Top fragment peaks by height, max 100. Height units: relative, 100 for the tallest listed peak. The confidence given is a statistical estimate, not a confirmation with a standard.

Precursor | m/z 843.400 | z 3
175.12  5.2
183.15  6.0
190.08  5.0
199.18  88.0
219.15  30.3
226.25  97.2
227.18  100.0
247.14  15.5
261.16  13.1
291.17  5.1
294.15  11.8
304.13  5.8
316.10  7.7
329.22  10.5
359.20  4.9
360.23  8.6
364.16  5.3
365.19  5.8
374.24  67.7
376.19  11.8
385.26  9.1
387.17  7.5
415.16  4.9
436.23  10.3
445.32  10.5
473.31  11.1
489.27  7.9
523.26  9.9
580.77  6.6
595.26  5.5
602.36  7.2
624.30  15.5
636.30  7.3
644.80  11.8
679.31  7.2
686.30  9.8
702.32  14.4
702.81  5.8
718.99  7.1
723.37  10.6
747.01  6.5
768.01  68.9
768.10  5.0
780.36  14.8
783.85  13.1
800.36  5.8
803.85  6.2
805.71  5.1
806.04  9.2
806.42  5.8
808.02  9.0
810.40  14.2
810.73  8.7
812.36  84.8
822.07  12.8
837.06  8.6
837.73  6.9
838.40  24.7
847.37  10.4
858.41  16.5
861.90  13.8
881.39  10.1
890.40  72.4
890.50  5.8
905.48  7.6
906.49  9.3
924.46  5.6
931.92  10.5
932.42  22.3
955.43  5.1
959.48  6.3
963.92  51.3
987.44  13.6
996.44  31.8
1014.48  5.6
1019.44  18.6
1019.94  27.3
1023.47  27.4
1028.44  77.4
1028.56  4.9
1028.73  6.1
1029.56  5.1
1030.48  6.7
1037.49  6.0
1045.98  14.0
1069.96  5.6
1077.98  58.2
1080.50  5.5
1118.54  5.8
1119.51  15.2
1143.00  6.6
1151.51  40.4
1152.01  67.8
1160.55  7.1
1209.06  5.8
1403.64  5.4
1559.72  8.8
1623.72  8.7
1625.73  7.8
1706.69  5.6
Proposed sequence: LLFVEM(ox)GVGYDQHGQDVTSAAM(ox)K [99%]
Elemental formula: C109H170N28O37S2 | Intensity explained: 78% | Observed mass: 2527.178 Da | Residues whose order the peaks leave open: G14-Q15, M22-K23
Ion assignments: 199.18 [a_2]; 219.15 [int FV-CO]; 227.18 [b_2]; 247.14 [int FV]; 261.16 [int LF]; 294.15 [y_2]; 304.13 [int M(ox)GV]; 360.23 [int LFV]; 365.19 [y_3]; 374.24 [b_3]; 376.19 [int FVE]; 436.23 [y_4]; 445.32 [a_4]; 473.31 [b_4]; 489.27 [int LFVE]; 523.26 [y_5]; 580.77 [y_11²⁺]; 602.36 [b_5]; 624.30 [y_6]; 636.30 [y_12-NH3²⁺]; 644.80 [y_12²⁺]; 702.32 [y_13²⁺]; 718.99 [y_20³⁺]; 723.37 [y_7]; 768.01 [y_21³⁺]; 780.36 [y_15-CH4SO²⁺]; 783.85 [y_14²⁺]; 803.85 [y_15-NH3²⁺]; 805.71 [y_22³⁺]; 806.04 [y_22³⁺ isotope]; 806.42 [b_7]; 812.36 [y_15²⁺]; 822.07 [parent-CH4SO³⁺]; 837.73 [parent-NH3³⁺]; 838.40 [y_8]; 858.41 [y_17-CH4SO²⁺]; 861.90 [y_16²⁺]; 881.39 [y_17-H2O²⁺]; 890.40 [y_17²⁺]; 905.48 [b_8]; 931.92 [y_18-CH4SO²⁺]; 932.42 [y_18-CH4SO²⁺ isotope]; 959.48 [y_10-CH4SO]; 963.92 [y_18²⁺]; 996.44 [y_19-CH4SO²⁺]; 1019.44 [y_19-H2O²⁺]; 1019.94 [y_19-NH3²⁺]; 1023.47 [y_10]; 1028.44 [y_19²⁺]; 1045.98 [y_20-CH4SO²⁺]; 1077.98 [y_20²⁺]; 1119.51 [y_21-CH4SO²⁺]; 1143.00 [y_21-NH3²⁺]; 1151.51 [y_21²⁺]; 1152.01 [y_21²⁺ isotope]; 1160.55 [y_11]; 1403.64 [y_13]; 1623.72 [y_15]

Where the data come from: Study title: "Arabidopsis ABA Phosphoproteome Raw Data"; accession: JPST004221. In terms of species, the sample is from Arabidopsis thaliana. Conditions of this sample: strain: Col-0; genotype: wild type; material: shoot; treatment: abscisic acid (ABA); dose: 50 µM; time: 90 min; extract: phosphopeptide enrichment (HAMMOC). Protease used: trypsin. Mass spectrometer Q Exactive, fragmentation HCD.